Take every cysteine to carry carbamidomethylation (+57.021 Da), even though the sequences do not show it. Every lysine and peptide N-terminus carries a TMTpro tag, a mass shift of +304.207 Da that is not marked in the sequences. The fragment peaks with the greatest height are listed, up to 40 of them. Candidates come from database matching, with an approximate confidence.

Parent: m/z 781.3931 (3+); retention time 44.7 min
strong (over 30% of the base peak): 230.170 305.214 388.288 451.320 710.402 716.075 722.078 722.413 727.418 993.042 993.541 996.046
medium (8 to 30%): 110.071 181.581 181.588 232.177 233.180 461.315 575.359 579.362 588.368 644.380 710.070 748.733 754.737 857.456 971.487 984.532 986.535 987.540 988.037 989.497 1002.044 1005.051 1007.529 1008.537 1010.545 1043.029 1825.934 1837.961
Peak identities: 305.214 -> tag ion, 451.320 -> y1, 989.497 -> b6-H3PO4, 644.380 -> b3-H3PO4, 748.733 -> p-H3PO4+++, 575.359 -> b2, 461.315 -> b1
Interpretation: RNS[+79.9663]TEDEY[+79.9663]KK, 0.60; or RNST[+79.9663]EDEY[+79.9663]KK, 0.15; or RNS[+79.9663]T[+79.9663]EDEYKK, 0.10
These differ only in where the modification sits.
Protein match: Uncharacterized protein (PF3D7_1238500, Q8I538)
Protein positions: 573-582

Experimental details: Source species: Plasmodium falciparum 3D7. Conditions of this sample: strain: 3D7; material: schizonts; treatment: compound 2 for 2 h then washout for 15 min; extract: phosphopeptides (SMOAC TiO2 and Fe-NTA), high pH reversed-phase fraction; tmt mix: PKG-GFP control, pkg T695A and pkg T695E lines (rapamycin treated), 3 biological x 2 technical replicates; fraction: 4. Proteolysis was carried out with trypsin. Data were collected with HCD fragmentation on Orbitrap Eclipse.